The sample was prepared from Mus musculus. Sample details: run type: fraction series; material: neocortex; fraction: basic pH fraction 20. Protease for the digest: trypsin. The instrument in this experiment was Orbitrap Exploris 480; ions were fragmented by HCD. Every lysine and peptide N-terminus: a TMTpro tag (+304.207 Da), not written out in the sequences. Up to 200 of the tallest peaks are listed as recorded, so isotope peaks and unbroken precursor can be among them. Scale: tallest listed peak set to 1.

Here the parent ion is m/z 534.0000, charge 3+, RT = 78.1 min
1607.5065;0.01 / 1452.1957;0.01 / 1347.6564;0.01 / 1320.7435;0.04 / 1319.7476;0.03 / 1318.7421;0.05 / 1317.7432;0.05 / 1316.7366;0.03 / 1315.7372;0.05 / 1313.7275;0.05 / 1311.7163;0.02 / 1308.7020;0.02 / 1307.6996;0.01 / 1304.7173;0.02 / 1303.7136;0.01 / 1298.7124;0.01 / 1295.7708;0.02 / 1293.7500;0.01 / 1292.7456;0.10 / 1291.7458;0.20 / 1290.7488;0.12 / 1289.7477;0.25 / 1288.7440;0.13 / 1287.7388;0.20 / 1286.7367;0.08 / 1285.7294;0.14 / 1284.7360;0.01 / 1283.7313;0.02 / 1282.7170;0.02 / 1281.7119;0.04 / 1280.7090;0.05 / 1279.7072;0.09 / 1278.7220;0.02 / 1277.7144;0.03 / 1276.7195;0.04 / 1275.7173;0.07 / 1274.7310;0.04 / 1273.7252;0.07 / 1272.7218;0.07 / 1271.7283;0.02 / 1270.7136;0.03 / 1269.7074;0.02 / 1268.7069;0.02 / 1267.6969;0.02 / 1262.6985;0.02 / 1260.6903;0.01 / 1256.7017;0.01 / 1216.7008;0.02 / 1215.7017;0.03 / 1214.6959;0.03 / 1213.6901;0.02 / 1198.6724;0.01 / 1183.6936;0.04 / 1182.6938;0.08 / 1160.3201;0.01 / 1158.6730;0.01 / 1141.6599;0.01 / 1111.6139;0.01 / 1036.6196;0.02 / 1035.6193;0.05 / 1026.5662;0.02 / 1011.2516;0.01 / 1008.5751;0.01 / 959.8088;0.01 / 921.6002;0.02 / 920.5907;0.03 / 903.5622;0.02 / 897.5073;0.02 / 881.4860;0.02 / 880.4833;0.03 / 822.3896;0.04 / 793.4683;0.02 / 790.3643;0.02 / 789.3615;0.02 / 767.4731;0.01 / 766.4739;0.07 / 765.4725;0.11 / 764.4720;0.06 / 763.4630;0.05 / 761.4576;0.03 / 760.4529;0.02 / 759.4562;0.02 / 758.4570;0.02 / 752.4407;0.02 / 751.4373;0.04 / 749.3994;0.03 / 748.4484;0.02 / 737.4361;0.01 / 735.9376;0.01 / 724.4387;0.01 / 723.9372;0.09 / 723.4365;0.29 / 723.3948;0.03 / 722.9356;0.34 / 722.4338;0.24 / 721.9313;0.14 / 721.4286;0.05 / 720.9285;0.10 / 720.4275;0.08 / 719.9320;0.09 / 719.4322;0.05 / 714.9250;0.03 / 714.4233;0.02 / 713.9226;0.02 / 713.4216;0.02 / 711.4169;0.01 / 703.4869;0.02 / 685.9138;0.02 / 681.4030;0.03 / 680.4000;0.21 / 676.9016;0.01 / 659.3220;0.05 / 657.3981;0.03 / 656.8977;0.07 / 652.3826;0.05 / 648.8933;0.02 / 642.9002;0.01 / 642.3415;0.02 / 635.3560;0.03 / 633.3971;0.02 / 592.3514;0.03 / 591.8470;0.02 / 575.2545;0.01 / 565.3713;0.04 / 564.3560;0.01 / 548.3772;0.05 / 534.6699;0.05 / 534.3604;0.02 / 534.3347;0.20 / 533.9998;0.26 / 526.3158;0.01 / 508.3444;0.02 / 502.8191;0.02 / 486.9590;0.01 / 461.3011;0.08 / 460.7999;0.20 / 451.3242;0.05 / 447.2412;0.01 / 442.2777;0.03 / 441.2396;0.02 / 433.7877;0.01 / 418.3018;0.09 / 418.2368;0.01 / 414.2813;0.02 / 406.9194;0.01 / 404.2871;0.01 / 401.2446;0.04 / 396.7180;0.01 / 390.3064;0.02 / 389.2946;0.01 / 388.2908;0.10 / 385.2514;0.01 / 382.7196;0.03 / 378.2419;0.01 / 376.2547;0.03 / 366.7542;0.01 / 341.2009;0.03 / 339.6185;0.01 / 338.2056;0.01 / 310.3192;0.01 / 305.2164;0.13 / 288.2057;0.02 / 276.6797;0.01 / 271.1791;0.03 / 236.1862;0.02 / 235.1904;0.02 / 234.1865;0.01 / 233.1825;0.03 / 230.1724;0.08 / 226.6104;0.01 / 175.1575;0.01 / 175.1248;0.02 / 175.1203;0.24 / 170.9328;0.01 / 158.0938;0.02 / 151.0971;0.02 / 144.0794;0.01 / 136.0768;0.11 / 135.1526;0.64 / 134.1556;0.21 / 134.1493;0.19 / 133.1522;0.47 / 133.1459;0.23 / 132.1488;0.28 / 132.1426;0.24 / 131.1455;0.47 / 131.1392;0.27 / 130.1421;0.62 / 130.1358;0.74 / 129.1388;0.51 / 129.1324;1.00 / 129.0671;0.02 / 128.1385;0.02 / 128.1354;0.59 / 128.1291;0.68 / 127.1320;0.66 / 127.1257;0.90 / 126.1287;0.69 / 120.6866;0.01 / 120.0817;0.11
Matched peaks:
  120.0817 imm. F
  126.1287 tag reporter
  127.1257 tag reporter
  127.1320 tag reporter
  128.1291 tag reporter
  128.1354 tag reporter
  128.1385 tag reporter
  129.1324 tag reporter
  129.1388 tag reporter
  130.1358 tag reporter
  130.1421 tag reporter
  131.1392 tag reporter
  131.1455 tag reporter
  132.1426 tag reporter
  132.1488 tag reporter
  133.1459 tag reporter
  133.1522 tag reporter
  134.1493 tag reporter
  134.1556 tag reporter
  135.1526 tag reporter
  158.0938 y1-NH3
  175.1203 y1
  271.1791 y2-NH3
  288.2057 y2
  305.2164 intact tag
  390.3064 a1
  418.3018 b1
  460.7999 y5^2
  461.3011 y5^2 13C
  533.9998 p^3
  534.3347 p^3 13C
  534.6699 p^3 13C2
  565.3713 b2
  591.8470 y7^2
  633.3971 int. AEK
  656.8977 b6^2
  657.3981 b6^2 13C
  680.4000 b3
  681.4030 b3 13C
  703.4869 y3-NH3
  751.4373 b4
  752.4407 b4 13C
  880.4833 b5
  881.4860 b5 13C
  903.5622 y5-NH3
  920.5907 y5
  921.6002 y5 13C
  1035.6193 y6
  1036.6196 y6 13C
  1182.6938 y7
  1183.6936 y7 13C
  1295.7708 b6-NH3
Possible peptides:
* LFDAEKIR (prob. 99%)
Formula: C61[13C]14H124N14[15N]4O19
Mass error: +8.8 ppm
Matched intensity: 66%
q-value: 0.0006
From protein: Transcription elongation factor SPT5 (Supt5h, O55201)